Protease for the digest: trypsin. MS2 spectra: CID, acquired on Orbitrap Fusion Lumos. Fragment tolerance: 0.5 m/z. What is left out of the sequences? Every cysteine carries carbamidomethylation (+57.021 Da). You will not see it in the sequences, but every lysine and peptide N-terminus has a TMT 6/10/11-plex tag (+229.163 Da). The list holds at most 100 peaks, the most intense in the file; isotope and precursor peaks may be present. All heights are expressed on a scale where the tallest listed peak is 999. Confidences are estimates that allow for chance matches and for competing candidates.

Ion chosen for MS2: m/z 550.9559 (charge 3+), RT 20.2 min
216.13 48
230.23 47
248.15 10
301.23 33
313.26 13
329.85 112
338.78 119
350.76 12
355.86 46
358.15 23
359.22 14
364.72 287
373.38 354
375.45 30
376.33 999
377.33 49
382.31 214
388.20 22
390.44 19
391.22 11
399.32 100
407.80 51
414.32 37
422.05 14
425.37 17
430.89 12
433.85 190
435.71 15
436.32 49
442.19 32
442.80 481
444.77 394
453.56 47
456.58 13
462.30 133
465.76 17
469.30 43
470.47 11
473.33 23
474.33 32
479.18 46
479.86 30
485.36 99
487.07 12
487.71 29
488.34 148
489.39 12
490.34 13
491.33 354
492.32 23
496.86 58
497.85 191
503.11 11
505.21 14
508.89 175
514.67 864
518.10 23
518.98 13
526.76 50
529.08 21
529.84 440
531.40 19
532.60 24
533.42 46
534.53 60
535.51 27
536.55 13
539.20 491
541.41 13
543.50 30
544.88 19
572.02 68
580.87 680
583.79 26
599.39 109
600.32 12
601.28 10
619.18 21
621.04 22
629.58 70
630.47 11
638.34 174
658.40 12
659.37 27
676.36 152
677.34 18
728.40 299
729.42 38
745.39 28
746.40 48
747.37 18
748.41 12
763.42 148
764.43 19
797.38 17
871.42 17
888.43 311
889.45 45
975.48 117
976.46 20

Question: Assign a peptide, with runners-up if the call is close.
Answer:
1. ALANECSQGDK [0.99]

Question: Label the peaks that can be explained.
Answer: 301.23: b1, 338.78: y4 2+, 364.72: b5 2+, 373.38: y5-H2O 2+, 376.33: y1, 377.33: y1 isotope, 382.31: y5 2+, 414.32: b2, 444.77: b6 2+, 462.30: y6 2+, 473.33: y2-H2O, 474.33: y2-NH3, 485.36: b3, 488.34: b7 2+, 491.33: y2, 492.32: y2 isotope, 526.76: y7 2+, 580.87: b9 2+, 583.79: y8 2+, 599.39: b4, 600.32: b4 isotope, 638.34: b10 2+, 659.37: y4-NH3, 676.36: y4, 677.34: y4 isotope, 728.40: b5, 729.42: b5 isotope, 745.39: y5-H2O, 746.40: y5-NH3, 747.37: y5-NH3 isotope, 763.42: y5, 764.43: y5 isotope, 888.43: b6, 889.45: b6 isotope, 975.48: b7, 976.46: b7 isotope

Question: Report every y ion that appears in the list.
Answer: y1, y2, y4, y5, y6, y7 and y8.

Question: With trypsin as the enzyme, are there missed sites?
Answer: There are none.

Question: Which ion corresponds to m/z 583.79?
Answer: The peak at m/z 583.79 is assigned to y8 2+, which represents the last 8 residues (NECSQGDK), charge 2+.

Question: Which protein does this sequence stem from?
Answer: ATPase family AAA domain-containing protein 2B (ATAD2B, Q9ULI0), residues 453 to 463 (not unique: other genes encoding it, 1).